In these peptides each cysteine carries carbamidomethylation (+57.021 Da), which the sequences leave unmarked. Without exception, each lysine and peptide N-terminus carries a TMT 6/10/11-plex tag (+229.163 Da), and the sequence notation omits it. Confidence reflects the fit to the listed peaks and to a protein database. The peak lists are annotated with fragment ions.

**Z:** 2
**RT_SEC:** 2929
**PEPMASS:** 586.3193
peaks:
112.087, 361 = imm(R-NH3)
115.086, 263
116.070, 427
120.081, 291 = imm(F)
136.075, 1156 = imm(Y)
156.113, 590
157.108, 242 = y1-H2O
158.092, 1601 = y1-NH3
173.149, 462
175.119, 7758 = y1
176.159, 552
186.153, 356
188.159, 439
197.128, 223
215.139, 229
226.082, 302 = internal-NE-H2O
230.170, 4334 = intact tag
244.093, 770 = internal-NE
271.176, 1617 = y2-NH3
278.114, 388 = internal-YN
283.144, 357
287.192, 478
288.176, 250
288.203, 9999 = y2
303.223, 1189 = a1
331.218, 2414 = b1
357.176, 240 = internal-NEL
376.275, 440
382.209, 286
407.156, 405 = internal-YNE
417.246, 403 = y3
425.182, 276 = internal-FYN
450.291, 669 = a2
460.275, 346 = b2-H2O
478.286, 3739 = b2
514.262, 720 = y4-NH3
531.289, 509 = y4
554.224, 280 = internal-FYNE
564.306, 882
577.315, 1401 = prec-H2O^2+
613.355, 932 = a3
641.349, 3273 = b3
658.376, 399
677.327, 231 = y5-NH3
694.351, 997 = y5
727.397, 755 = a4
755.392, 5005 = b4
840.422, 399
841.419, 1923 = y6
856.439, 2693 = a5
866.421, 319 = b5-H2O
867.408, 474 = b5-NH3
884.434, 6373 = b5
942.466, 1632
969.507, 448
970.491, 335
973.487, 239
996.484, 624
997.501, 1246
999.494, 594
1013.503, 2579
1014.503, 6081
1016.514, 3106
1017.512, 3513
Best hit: TFYNELR [99%]
Modified residues: only the fixed ones | Formula: C51[13C]4H83N12[15N]O15 | Theoretical neutral mass: 1170.6236 Da | Mass error: +0.4 ppm | Intensity explained: 70% | Neutral mass: 1170.624 Da | Peptide ends: one end was not made by the enzyme | Residues the ladder does not order: none

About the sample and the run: Organisms in this study: Homo sapiens and Mus musculus. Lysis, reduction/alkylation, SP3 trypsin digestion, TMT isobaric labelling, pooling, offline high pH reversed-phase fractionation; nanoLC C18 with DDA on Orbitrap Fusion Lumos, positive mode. The sample: method: TMT isobaric labelling, high pH reversed-phase fractionation, nanoLC-MS/MS DDA; fraction: fraction 11. The enzyme used for digestion was trypsin. Fragmentation | HCD.